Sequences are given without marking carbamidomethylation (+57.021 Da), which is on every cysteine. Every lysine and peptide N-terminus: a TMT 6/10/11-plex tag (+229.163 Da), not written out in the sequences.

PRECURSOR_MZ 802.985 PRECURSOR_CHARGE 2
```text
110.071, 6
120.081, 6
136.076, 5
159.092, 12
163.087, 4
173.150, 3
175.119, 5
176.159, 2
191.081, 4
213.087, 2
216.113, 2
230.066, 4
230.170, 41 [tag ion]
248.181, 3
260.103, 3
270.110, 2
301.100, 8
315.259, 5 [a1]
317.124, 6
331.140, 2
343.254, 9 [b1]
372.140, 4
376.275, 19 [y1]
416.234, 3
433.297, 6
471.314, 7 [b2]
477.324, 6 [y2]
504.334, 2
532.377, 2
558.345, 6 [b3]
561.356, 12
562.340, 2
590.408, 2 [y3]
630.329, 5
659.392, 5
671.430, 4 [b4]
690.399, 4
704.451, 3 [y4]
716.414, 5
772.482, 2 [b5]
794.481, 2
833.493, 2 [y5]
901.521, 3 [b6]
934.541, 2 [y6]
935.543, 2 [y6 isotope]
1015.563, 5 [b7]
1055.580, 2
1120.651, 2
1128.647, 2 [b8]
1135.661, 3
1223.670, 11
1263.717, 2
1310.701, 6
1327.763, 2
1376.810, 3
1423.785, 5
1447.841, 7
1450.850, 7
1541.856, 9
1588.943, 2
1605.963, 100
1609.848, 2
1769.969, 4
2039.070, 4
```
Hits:
* LQSLTENLTK, 99%
Modified residues: only the fixed ones; Elemental formula: C65[13C]8H127N15[15N]2O22; Calculated mass: 1603.9551 Da; Intensity explained: 29%; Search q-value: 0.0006; Protein: Desmoplakin (DSP, P15924); Neutral mass: 1603.955 Da

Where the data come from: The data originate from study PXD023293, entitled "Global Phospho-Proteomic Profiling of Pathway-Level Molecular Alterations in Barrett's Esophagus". The sample analysed here came from Homo sapiens. Digestion protease: trypsin. Acquisition was done on Q Exactive HF-X. Multiply charged fragments may be listed at their singly charged m/z, since the data were charge-deconvoluted.